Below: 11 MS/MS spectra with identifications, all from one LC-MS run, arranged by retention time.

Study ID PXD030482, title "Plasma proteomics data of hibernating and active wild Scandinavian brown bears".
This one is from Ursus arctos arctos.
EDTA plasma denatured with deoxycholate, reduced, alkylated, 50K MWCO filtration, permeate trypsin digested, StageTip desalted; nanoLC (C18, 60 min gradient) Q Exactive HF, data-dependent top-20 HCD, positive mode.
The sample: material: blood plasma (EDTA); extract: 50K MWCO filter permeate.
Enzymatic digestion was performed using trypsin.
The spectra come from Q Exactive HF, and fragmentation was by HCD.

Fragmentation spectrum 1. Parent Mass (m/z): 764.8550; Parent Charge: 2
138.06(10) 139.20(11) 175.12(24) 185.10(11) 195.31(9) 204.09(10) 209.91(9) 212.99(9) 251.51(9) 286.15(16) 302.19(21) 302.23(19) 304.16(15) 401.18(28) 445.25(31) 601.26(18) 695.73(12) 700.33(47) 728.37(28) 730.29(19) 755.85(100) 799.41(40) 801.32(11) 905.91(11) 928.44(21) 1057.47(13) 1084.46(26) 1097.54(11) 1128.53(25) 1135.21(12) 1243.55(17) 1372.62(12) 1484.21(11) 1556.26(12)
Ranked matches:
1) ERDAEEAGPEAGAAR (confidence 0.99)
PTMs: none; Bonds covered: 9 of 14; Precursor neutral mass: 1527.695 Da
Ions assigned:
175.12 y1
445.25 y5
728.37 y8
799.41 y9
928.44 y10
1057.47 y11
1128.53 y12
1243.55 y13
700.33 y14++
286.15 b2
401.18 b3
601.26 b5
730.29 b6
1084.46 b10
755.85 prec-H2O++

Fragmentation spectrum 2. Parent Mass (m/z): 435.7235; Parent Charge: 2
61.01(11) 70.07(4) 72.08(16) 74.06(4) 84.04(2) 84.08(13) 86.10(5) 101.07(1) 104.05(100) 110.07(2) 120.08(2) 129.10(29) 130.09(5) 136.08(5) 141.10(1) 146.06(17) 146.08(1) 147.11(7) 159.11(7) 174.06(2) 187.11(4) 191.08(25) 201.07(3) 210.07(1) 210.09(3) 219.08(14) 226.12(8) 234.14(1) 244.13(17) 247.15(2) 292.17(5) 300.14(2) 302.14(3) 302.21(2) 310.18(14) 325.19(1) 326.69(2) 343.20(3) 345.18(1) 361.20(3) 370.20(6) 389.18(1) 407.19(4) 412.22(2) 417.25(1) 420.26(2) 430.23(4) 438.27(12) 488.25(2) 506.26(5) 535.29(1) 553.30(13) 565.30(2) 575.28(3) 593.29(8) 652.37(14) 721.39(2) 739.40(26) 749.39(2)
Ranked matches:
1) MSVDKYK (confidence 0.99)
PTMs: none; Bonds covered: 6 of 6; Precursor neutral mass: 869.432 Da
Ions assigned:
147.11 y1
310.18 y2
438.27 y3
553.30 y4
652.37 y5
326.69 y5++
739.40 y6
370.20 y6++
219.08 b2
129.10 y1-H2O
130.09 y1-NH3
292.17 y2-H2O
420.26 y3-H2O
535.29 y4-H2O
721.39 y6-H2O
361.20 y6-H2O++
201.07 b2-H2O
300.14 b3-H2O
191.08 a2
159.11 internal SV-CO
187.11 internal SV
244.13 internal DK
302.14 internal SVD
343.20 internal VDK
407.19 internal DKY
430.23 internal SVDK
506.26 internal VDKY
72.08 imm(V)
84.08 imm(K-NH3)
104.05 imm(M)
136.08 imm(Y)

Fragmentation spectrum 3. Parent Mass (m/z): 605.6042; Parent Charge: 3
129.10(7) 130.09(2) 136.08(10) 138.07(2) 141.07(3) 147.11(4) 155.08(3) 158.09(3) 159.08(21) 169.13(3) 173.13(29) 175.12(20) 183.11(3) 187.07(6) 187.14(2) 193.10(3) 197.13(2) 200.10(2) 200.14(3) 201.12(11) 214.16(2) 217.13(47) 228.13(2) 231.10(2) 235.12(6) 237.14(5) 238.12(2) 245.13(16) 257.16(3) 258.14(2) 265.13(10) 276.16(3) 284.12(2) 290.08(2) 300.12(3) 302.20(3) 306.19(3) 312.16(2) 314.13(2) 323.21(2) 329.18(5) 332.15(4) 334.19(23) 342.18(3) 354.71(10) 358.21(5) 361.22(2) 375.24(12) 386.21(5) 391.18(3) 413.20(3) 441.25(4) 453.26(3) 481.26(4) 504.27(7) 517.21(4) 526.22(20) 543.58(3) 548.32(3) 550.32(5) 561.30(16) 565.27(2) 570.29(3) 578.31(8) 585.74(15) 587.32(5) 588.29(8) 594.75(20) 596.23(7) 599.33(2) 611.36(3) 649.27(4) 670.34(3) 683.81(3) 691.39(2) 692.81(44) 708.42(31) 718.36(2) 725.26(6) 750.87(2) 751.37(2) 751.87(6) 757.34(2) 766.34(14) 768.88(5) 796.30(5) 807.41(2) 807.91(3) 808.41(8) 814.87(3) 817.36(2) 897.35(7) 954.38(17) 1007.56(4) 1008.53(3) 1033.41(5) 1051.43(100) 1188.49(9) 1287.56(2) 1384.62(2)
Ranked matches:
1) DAPFPVHPGTAEC(+57.02)C(+57.02)TR (confidence 0.99)
PTMs: carbamidomethylation on C13 and carbamidomethylation on C14; Bonds covered: 12 of 15; Precursor neutral mass: 1813.791 Da
Ions assigned:
175.12 y1
596.23 y4
725.26 y5
796.30 y6
897.35 y7
954.38 y8
1051.43 y9
526.22 y9++
1188.49 y10
594.75 y10++
1287.56 y11
1384.62 y12
692.81 y12++
766.34 y13++
814.87 y14++
543.58 y14+++
187.07 b2
284.12 b3
158.09 y1-NH3
517.21 y9-H2O++
585.74 y10-H2O++
683.81 y12-H2O++
757.34 y13-H2O++
159.08 a2
155.08 internal PG
169.13 internal PV-CO
197.13 internal PV
217.13 internal PF-CO
235.12 internal HP
237.14 internal VH
245.13 internal PF
290.08 internal EC(+57.02)
334.19 internal PVH
342.18 internal PFP
441.25 internal PFPV
481.26 internal FPVH
578.31 internal PFPVH

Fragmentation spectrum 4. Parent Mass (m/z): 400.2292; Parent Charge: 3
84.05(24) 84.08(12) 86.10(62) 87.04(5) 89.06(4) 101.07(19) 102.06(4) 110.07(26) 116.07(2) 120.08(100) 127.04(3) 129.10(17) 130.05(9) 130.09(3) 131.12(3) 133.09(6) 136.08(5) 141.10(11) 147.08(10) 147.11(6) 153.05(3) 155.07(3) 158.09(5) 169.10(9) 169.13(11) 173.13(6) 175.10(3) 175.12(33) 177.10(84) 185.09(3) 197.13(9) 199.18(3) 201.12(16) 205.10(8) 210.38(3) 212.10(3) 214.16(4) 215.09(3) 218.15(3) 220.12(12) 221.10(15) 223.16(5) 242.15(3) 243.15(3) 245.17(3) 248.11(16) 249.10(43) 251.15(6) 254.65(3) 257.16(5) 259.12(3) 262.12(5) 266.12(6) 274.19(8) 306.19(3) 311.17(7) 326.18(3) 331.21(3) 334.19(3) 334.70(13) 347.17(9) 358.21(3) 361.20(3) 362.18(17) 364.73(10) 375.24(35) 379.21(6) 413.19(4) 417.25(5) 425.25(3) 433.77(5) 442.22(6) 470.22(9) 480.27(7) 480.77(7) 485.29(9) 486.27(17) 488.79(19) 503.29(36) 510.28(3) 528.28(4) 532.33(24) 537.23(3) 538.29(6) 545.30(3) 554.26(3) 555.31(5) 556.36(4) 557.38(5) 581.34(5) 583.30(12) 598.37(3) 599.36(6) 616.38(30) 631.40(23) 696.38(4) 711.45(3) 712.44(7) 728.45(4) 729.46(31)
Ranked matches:
1) GFQHLLQTVR (confidence 0.99)
PTMs: none; Bonds covered: 8 of 9; Precursor neutral mass: 1197.666 Da
Ions assigned:
175.12 y1
274.19 y2
375.24 y3
503.29 y4
616.38 y5
729.46 y6
433.77 y7++
205.10 b2
470.22 b4
583.30 b5
696.38 b6
158.09 y1-NH3
257.16 y2-NH3
358.21 y3-NH3
485.29 y4-H2O
486.27 y4-NH3
243.15 y4-H2O++
598.37 y5-H2O
599.36 y5-NH3
711.45 y6-H2O
712.44 y6-NH3
425.25 y7-NH3++
488.79 y8-H2O++
177.10 a2
442.22 a4
555.31 a5
173.13 internal TV-CO
201.12 internal TV
214.16 internal LQ-CO
223.16 internal HL-CO
242.15 internal LQ
251.15 internal HL
266.12 internal QH
379.21 internal QHL
413.19 internal FQH
84.05 imm(Q-NH3)
86.10 imm(L/I)
101.07 imm(Q)
110.07 imm(H)
120.08 imm(F)

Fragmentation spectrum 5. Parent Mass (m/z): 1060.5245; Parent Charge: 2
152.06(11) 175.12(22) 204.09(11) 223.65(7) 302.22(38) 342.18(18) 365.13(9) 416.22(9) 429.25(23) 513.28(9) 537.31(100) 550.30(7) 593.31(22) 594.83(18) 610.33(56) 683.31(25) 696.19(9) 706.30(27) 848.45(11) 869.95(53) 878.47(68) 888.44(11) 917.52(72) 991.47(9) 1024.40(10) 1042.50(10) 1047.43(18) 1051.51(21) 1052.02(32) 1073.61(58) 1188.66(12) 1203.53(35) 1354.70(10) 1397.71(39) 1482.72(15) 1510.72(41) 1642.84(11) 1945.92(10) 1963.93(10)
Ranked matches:
1) FGC(+57.02)PPFPEDRPPLPPPGSR (confidence 0.99)
PTMs: carbamidomethylation on C3; Bonds covered: 9 of 18; Precursor neutral mass: 2119.034 Da
Ions assigned:
175.12 y1
416.22 y4
513.28 y5
610.33 y6
917.52 y9
1073.61 y10
537.31 y10++
1188.66 y11
594.83 y11++
878.47 y16++
365.13 b3
706.30 b6
1047.43 b9
1203.53 b10
1510.72 b13
1945.92 b18
593.31 y6-NH3
1397.71 y13-NH3
869.95 y16-NH3++
1482.72 a13
1051.51 prec-H2O++
1052.02 prec-NH3++
342.18 internal PPF
683.31 internal PPFPED

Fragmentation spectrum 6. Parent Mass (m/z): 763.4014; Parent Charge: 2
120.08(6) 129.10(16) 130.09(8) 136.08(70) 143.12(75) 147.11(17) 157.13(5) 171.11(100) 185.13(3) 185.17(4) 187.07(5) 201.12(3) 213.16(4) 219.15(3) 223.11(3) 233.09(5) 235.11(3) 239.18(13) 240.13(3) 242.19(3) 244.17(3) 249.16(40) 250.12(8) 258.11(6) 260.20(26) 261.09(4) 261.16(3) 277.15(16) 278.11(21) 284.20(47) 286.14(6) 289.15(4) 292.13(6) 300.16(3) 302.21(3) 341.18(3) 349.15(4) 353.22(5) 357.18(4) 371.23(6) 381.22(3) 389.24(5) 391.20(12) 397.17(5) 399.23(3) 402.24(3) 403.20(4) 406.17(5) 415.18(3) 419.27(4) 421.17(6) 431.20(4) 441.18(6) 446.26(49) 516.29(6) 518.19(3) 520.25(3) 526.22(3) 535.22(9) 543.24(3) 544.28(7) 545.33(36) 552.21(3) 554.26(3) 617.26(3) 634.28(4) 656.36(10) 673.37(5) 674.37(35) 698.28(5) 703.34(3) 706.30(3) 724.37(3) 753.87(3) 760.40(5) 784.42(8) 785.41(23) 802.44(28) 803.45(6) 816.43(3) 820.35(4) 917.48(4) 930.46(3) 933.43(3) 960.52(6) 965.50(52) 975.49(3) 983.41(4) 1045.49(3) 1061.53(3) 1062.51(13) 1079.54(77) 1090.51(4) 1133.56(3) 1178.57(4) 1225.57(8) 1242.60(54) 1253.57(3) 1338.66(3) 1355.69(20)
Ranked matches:
1) AVLYNYQEVGELK (confidence 0.99)
PTMs: none; Bonds covered: 11 of 12; Precursor neutral mass: 1524.788 Da
Ions assigned:
147.11 y1
260.20 y2
389.24 y3
446.26 y4
545.33 y5
674.37 y6
802.44 y7
965.50 y8
1079.54 y9
1242.60 y10
1355.69 y11
171.11 b2
284.20 b3
724.37 b6
129.10 y1-H2O
130.09 y1-NH3
242.19 y2-H2O
371.23 y3-H2O
656.36 y6-H2O
784.42 y7-H2O
785.41 y7-NH3
1061.53 y9-H2O
1225.57 y10-NH3
1338.66 y11-NH3
544.28 b5-NH3
143.12 a2
185.17 internal VL-CO
187.07 internal GE
213.16 internal VL
249.16 internal LY-CO
250.12 internal YN-CO
258.11 internal QE
277.15 internal LY
278.11 internal YN
286.14 internal EVG
292.13 internal YQ
300.16 internal GEL
357.18 internal QEV
391.20 internal LYN
399.23 internal VGEL
406.17 internal NYQ
415.18 internal EVGE
421.17 internal YQE
441.18 internal YNY
535.22 internal NYQE
554.26 internal LYNY
136.08 imm(Y)

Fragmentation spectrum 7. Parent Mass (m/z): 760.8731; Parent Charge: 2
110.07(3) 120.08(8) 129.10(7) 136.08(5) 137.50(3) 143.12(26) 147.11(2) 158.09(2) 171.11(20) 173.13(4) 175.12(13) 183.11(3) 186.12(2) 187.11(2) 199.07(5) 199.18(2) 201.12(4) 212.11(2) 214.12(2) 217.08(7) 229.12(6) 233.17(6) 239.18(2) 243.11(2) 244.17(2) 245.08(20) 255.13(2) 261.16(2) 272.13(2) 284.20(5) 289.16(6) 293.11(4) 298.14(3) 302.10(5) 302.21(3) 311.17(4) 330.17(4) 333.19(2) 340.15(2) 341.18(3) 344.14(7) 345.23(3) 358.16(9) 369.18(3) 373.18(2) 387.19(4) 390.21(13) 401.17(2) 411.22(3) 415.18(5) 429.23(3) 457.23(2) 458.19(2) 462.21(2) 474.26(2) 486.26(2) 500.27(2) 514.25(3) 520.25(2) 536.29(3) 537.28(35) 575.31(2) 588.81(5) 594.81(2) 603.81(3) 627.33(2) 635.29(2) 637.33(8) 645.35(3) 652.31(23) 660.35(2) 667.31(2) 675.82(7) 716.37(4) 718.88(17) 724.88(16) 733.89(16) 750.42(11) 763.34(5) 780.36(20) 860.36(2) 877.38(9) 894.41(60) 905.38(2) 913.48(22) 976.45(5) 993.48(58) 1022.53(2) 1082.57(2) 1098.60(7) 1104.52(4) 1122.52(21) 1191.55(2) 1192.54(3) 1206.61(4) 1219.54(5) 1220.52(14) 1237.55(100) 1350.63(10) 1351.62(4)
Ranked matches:
1) GLIDEVNQDFTNR (confidence 0.99)
PTMs: none; Bonds covered: 11 of 12; Precursor neutral mass: 1519.732 Da
Ions assigned:
175.12 y1
289.16 y2
390.21 y3
537.28 y4
652.31 y5
780.36 y6
894.41 y7
993.48 y8
1122.52 y9
1237.55 y10
1350.63 y11
675.82 y11++
171.11 b2
284.20 b3
158.09 y1-NH3
272.13 y2-NH3
373.18 y3-NH3
520.25 y4-NH3
763.34 y6-NH3
877.38 y7-NH3
976.45 y8-NH3
1219.54 y10-H2O
1220.52 y10-NH3
667.31 y11-NH3++
143.12 a2
186.12 internal VN-CO
201.12 internal ID-CO
214.12 internal VN
217.08 internal DE-CO
229.12 internal ID
243.11 internal NQ
245.08 internal DE
340.15 internal IDE-H2O
344.14 internal DEV
358.16 internal IDE
457.23 internal IDEV
120.08 imm(F)

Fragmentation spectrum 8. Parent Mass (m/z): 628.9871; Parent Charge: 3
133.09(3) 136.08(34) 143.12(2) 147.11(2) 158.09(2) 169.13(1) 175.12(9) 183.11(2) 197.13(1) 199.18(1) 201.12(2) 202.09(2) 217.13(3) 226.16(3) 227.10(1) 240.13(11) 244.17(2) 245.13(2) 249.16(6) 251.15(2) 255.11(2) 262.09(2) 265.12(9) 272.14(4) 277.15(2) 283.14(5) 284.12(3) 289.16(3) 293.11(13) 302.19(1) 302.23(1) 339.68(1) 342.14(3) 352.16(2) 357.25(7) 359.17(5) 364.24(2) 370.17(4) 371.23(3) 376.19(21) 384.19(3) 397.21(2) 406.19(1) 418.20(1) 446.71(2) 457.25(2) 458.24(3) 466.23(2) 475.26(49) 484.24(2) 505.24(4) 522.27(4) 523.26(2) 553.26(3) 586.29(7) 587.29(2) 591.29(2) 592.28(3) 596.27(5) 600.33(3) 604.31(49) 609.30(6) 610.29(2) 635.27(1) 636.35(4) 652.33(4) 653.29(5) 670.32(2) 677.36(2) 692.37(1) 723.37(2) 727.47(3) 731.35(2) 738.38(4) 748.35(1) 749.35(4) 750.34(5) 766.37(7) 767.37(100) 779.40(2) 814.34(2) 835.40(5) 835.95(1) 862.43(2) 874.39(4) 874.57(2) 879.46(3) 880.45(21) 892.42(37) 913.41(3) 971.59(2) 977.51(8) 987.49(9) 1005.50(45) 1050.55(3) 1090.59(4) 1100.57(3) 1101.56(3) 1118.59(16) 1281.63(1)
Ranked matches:
1) (-17.03)-QKPGQSPEGLIYEVSNR (confidence 0.99)
PTMs: cyclisation to pyroglutamate on the N-terminus; Bonds covered: 12 of 16; Precursor neutral mass: 1883.939 Da
Ions assigned:
175.12 y1
289.16 y2
376.19 y3
475.26 y4
604.31 y5
767.37 y6
384.19 y6++
880.45 y7
1050.55 y9
240.13 b2
522.27 b5
609.30 b6
835.40 b8
418.20 b8++
892.42 b9
446.71 b9++
1005.50 b10
1118.59 b11
158.09 y1-NH3
272.14 y2-NH3
359.17 y3-NH3
457.25 y4-H2O
458.24 y4-NH3
586.29 y5-H2O
749.35 y6-H2O
750.34 y6-NH3
766.37 y14-NH3++
505.24 b5-NH3
591.29 b6-H2O
592.28 b6-NH3
987.49 b10-H2O
1100.57 b11-H2O
1101.56 b11-NH3
977.51 a10
1090.59 a11
226.16 internal KP
227.10 internal PE
249.16 internal IY-CO
265.12 internal YE-CO
277.15 internal IY
283.14 internal PGQ
284.12 internal PEG
293.11 internal YE
370.17 internal PGQS
397.21 internal PEGL
406.19 internal IYE
596.27 internal PGQSPE
136.08 imm(Y)
Probably mixed in: TC(+57.02)PKPDDVPFATVVPLK, charge 3, m/z 628.67; its peaks: y1 147.11, b2 262.09, y3 357.25, y7 727.47, b7 814.34, b8 913.41, y9 971.59

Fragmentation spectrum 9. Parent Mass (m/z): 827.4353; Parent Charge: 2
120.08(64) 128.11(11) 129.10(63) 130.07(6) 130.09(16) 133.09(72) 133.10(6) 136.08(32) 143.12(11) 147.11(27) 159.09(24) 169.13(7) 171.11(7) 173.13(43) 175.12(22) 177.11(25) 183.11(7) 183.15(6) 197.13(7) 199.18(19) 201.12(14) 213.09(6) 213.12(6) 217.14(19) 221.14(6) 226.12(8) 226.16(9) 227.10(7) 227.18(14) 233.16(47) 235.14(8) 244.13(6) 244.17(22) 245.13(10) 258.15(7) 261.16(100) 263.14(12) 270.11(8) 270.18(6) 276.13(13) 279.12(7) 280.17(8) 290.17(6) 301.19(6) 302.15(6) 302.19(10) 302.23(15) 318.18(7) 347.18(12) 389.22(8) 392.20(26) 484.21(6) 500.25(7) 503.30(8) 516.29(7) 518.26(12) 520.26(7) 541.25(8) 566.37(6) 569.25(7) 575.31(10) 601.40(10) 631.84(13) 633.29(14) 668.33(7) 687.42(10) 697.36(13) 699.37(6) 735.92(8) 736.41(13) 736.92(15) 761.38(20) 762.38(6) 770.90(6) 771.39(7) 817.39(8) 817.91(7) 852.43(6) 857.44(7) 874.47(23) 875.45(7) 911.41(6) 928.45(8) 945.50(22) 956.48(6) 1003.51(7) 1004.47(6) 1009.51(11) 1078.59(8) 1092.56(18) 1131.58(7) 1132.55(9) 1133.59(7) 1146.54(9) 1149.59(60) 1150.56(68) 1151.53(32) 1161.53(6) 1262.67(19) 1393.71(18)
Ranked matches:
1) IFMLGFALKDEQNK (confidence 0.99)
PTMs: none; Bonds covered: 13 of 13; Precursor neutral mass: 1652.856 Da
Ions assigned:
147.11 y1
389.22 y3
518.26 y4
633.29 y5
761.38 y6
874.47 y7
945.50 y8
1092.56 y9
1149.59 y10
1262.67 y11
631.84 y11++
770.90 y13++
261.16 b2
392.20 b3
1393.71 b12
697.36 b12++
129.10 y1-H2O
130.09 y1-NH3
244.13 y2-NH3
500.25 y4-H2O
857.44 y7-NH3
1131.58 y10-H2O
1132.55 y10-NH3
762.38 y13-NH3++
233.16 a2
276.13 internal GFA
302.15 internal MLG
318.18 internal LGF
120.08 imm(F)

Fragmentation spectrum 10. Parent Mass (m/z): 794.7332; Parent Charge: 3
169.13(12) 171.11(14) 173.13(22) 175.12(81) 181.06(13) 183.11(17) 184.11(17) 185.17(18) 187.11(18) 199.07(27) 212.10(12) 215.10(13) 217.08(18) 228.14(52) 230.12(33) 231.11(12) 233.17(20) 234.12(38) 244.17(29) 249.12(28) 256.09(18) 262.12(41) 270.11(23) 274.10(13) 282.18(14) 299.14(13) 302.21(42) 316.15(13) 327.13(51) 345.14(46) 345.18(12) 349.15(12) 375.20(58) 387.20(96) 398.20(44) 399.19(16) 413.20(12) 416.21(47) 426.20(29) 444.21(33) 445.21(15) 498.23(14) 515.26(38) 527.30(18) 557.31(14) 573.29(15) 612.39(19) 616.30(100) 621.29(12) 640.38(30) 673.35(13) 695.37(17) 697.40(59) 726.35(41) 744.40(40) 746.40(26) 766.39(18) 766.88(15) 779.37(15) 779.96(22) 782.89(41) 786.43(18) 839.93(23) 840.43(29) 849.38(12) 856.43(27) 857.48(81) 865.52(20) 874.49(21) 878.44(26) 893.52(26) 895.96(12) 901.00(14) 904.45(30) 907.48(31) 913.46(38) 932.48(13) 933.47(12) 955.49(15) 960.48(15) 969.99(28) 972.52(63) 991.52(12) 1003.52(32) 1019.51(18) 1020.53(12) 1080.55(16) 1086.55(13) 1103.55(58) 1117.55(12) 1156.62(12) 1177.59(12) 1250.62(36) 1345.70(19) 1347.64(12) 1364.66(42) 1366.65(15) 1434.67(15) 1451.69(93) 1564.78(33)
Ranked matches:
1) AGTDVINFLSNFMDLKTQPDR (confidence 0.99)
PTMs: none; Bonds covered: 17 of 20; Precursor neutral mass: 2381.178 Da
Ions assigned:
175.12 y1
387.20 y3
515.26 y4
616.30 y5
744.40 y6
857.48 y7
972.52 y8
1103.55 y9
1250.62 y10
1364.66 y11
1451.69 y12
726.35 y12++
1564.78 y13
782.89 y13++
856.43 y14++
913.46 y15++
969.99 y16++
230.12 b3
345.14 b4
444.21 b5
498.23 y4-NH3
249.12 y4-H2O++
955.49 y8-NH3
1347.64 y11-NH3
1434.67 y12-NH3
904.45 y15-H2O++
212.10 b3-H2O
327.13 b4-H2O
426.20 b5-H2O
416.21 a5
187.11 internal DV-CO
199.07 internal TD-H2O
215.10 internal DV
217.08 internal TD
228.14 internal IN
234.12 internal NF-CO
256.09 internal GTD-H2O
262.12 internal NF
274.10 internal GTD
316.15 internal TDV
349.15 internal SNF
375.20 internal INF

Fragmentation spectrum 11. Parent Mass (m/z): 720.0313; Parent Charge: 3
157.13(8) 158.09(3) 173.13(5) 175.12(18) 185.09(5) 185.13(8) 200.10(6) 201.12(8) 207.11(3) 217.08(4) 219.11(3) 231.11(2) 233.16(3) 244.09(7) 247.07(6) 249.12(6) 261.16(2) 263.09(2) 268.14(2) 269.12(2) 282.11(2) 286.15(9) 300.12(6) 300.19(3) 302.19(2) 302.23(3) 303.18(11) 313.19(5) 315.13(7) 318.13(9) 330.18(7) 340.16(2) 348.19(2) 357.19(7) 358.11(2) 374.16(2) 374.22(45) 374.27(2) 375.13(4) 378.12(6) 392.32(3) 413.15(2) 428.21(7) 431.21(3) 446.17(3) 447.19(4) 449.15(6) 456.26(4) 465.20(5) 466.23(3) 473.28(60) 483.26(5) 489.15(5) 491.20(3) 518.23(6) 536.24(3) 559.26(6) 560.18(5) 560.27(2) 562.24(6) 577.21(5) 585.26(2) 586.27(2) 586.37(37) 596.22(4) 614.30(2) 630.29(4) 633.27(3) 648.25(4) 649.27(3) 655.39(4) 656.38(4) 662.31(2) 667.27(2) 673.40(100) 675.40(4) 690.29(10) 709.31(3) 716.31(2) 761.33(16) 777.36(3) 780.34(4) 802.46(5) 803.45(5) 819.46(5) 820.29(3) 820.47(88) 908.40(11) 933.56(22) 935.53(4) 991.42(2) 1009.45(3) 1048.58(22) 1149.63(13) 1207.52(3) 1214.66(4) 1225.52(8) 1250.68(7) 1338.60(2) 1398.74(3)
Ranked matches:
1) LAQDMMAFTTDLFSLVAQR (confidence 0.99)
PTMs: none; Bonds covered: 17 of 18; Precursor neutral mass: 2157.072 Da
Ions assigned:
175.12 y1
303.18 y2
374.22 y3
473.28 y4
586.37 y5
673.40 y6
820.47 y7
933.56 y8
1048.58 y9
1149.63 y10
1250.68 y11
185.13 b2
313.19 b3
428.21 b4
559.26 b5
690.29 b6
761.33 b7
908.40 b8
1009.45 b9
1225.52 b11
1338.60 b12
158.09 y1-NH3
286.15 y2-NH3
357.19 y3-NH3
456.26 y4-NH3
655.39 y6-H2O
656.38 y6-NH3
802.46 y7-H2O
803.45 y7-NH3
1207.52 b11-H2O
157.13 a2
662.31 a6
173.13 internal SL-CO
200.10 internal AQ
201.12 internal SL
217.08 internal TD
219.11 internal AF
231.11 internal FT-H2O
233.16 internal LF-CO
244.09 internal QD
247.07 internal DM
249.12 internal FT
261.16 internal LF
263.09 internal MM
300.12 internal TTD-H2O
300.19 internal SLV
315.13 internal AQD
318.13 internal TTD
330.18 internal LFS-H2O
348.19 internal LFS
375.13 internal QDM
378.12 internal DMM
446.17 internal AQDM
449.15 internal DMMA
465.20 internal FTTD